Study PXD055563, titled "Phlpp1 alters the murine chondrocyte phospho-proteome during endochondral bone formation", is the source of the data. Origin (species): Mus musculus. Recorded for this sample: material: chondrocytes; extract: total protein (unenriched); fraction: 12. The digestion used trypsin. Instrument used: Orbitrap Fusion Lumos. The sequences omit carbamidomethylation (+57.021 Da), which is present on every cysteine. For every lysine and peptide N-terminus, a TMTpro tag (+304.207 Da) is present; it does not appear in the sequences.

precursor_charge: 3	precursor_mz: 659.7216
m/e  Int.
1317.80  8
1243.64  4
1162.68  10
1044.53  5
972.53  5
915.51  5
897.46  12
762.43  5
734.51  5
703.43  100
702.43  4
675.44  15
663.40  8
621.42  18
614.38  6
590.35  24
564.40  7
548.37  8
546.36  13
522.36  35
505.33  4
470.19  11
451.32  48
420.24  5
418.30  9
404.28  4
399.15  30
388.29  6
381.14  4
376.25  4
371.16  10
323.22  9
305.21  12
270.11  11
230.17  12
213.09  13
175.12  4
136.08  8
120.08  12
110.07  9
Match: DLGIPDGEAALVAK [99%]
PTMs: only the fixed ones | Precursor error: -0.5 ppm | Matched intensity: 66% | Backbone bonds with an ion: 9 of 13 | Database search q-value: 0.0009 | Protein: KN motif and ankyrin repeat domain-containing protein 2 (Kank2, Q8BX02) | Protein positions: 277-290 | Protein's organism: Mus musculus | Measured neutral mass: 1976.143 Da
Fragment assignments: 213.09 internal PD, 270.11 internal PDG, 305.21 cleaved tag, 399.15 internal PDGE, 420.24 b1+, 451.32 y1+, 470.19 internal PDGEA, 505.33 a2+, 522.36 y2+, 590.35 b3+, 621.42 y3+, 675.44 a4+, 703.43 b4+, 734.51 y4+, 915.51 b6+, 972.53 b7+, 1243.64 b10+